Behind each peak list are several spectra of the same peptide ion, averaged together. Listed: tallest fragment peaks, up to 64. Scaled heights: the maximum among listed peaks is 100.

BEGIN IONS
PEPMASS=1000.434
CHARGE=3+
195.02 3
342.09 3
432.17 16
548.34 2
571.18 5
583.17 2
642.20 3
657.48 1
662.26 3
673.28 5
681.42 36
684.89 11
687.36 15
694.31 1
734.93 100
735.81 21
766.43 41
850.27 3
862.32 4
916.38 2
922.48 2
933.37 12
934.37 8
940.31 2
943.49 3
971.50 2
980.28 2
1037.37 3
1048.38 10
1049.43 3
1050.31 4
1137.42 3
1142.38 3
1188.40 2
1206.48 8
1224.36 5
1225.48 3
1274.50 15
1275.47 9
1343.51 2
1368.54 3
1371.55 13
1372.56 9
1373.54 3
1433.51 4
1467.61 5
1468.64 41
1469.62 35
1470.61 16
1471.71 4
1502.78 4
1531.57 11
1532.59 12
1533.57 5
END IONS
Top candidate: (ac)-M(ox)EHDAHAEASSHAVPPPEDATVDDWAR (secure)
Molecular formula: C126H183N37O47S | Matched intensity: 76% | Backbone bonds with an ion: 15 of 26 | Order not shown by the fragments: M1-D4, H6-A7, E8-A9, A13-V14, P17-E18, T21-V22, W25-R27
Fragment ions:
* 432.17 = y3
* 571.18 = b4
* 642.20 = b5
* 662.26 = y5
* 681.42 = b12++
* 734.93 = y13++
* 766.43 = b14++
* 850.27 = b7
* 862.32 = y7
* 916.38 = y8-NH3
* 933.37 = y8
* 934.37 = y8 M+1
* 1048.38 = y9
* 1049.43 = y9 M+1
* 1050.31 = b9
* 1137.42 = b10
* 1224.36 = b11
* 1225.48 = b11 M+1
* 1274.50 = y11
* 1275.47 = y11 M+1
* 1343.51 = b12-H2O
* 1368.54 = b25-H2O++
* 1371.55 = y12
* 1372.56 = y12 M+1
* 1468.64 = y13
* 1469.62 = y13 M+1
* 1531.57 = b14
* 1532.59 = b14 M+1

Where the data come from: Sample origin: Zea mays. Fragmentation used: HCD. Fragments were measured at unit resolution, so match them within 0.5 m/z.